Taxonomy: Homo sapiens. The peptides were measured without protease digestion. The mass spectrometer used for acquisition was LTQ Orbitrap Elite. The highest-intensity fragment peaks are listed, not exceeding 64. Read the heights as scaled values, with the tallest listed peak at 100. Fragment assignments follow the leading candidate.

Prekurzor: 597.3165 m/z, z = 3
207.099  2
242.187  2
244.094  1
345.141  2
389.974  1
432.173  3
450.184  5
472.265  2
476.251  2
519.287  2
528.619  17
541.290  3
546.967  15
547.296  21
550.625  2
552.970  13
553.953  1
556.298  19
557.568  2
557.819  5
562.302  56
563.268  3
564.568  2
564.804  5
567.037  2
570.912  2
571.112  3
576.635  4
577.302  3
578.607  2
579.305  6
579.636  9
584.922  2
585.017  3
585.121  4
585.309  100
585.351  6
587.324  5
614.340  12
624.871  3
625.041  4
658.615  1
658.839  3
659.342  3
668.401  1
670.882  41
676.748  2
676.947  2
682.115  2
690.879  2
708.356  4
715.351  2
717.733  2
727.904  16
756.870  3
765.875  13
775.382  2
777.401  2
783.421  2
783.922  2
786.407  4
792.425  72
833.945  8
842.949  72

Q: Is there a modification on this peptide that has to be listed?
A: None to report.

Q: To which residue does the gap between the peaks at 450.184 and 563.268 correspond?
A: For a gap of 113.084, the match is leucine or isoleucine (L/I), with residue mass 113.084.

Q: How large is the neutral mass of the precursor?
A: (m/z − 1.00728) × 3 = 1788.928 Da.

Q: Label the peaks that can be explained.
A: 207.099 y2; 450.184 y4; 563.268 y5; 242.187 b2; 472.265 b8^2; 564.804 b10^2; 614.340 b11^2; 670.882 b12^2; 727.904 b13^2; 792.425 b14^2; 842.949 b15^2; 432.173 y4-H2O; 715.351 y13-H2O^2; 765.875 y14-H2O^2; 783.421 b14-H2O^2; 833.945 b15-H2O^2; 244.094 int. NE; 345.141 int. NET; 783.922 b14-H2O^2 isotope

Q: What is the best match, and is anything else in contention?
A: IKTVETRDGQVINETS 99%

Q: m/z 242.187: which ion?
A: m/z 242.187 is b2: the first 2 residues (IK), charge 1+.

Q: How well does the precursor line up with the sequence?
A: With a calculated m/z of 597.3145, the error comes to +3.3 ppm.

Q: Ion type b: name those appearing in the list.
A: b2, b8, b10, b11, b12, b13, b14 and b15.